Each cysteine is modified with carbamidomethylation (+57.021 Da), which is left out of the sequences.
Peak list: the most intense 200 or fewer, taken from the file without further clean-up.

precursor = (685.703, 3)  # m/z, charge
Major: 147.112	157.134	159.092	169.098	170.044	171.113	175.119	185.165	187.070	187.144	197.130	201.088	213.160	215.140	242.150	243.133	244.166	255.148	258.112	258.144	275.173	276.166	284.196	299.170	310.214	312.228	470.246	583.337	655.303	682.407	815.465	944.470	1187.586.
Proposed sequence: LTLQGLLEGSVDM(ox)VIGTHR
Est. probability: 0.90
Monoisotopic mass: 2054.0830 Da | Protein match: Transcription-repair-coupling factor (mfd, A0AAD3ZZ97) | Position in protein: 728-746 | Neutral mass: 2054.087 Da | Order not shown by the fragments: L1-T2, L3-E8, G9-V11, D12-M13, G16-H18
Identified fragments:
175.119	y1
470.246	y4
583.337	y5
682.407	y6
944.470	y8
1187.586	y11
215.140	b2
197.130	b2-H2O
310.214	b3-H2O
187.144	a2
171.113	int GL
185.165	int VI-CO
187.070	int EG
213.160	int VI
242.150	int LQ
243.133	int LE
284.196	int GLL
299.170	int LQG

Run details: Biological source: Microbacterium sp. The sample: strain: HG3. The protein sample was treated with trypsin for digestion. Source instrument: Q Exactive HF.